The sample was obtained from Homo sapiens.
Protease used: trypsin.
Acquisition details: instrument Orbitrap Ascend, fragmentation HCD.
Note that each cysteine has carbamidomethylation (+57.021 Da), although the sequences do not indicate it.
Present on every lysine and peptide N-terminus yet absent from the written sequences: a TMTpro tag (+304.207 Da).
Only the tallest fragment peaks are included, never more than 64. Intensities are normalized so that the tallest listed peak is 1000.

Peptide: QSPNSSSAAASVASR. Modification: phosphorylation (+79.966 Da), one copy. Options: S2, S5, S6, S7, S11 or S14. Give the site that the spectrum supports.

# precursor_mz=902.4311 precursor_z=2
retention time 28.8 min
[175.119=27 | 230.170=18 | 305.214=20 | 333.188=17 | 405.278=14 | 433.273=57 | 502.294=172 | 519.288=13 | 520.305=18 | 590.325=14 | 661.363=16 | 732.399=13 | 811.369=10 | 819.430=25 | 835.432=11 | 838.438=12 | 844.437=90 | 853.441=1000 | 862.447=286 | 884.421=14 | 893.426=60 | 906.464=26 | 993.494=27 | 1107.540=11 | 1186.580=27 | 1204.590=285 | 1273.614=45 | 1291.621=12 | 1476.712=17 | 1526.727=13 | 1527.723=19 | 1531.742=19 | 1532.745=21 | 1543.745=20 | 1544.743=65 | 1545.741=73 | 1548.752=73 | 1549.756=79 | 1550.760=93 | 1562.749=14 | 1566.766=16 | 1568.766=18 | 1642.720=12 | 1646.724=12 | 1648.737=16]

Ion evidence (y11 at 993.494, y12 at 1107.540 and y13 at 1204.590) fits S2, not S5. The ions y10 at 906.464, y11 at 993.494 and y13 at 1204.590 fit S2 and not S6. y10 at 906.464, y11 at 993.494 and y13 at 1204.590 can be matched with the modification on S2, but not with it on S7. The residue carrying it is S2: QS[Phospho]PNSSSAAASVASR.

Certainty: near certain, 99%
Fragment annotation:
853.441 parent-H3PO4²⁺
1204.590 y13
502.294 b2-H3PO4
893.426 parent-H2O²⁺
433.273 b1
1273.614 y14-H3PO4
1186.580 y13-H2O
993.494 y11
175.119 y1
906.464 y10
819.430 y9
305.214 intact tag
333.188 y3
661.363 y7
590.325 y6
405.278 a1
732.399 y8
519.288 y5
1107.540 y12
811.369 b4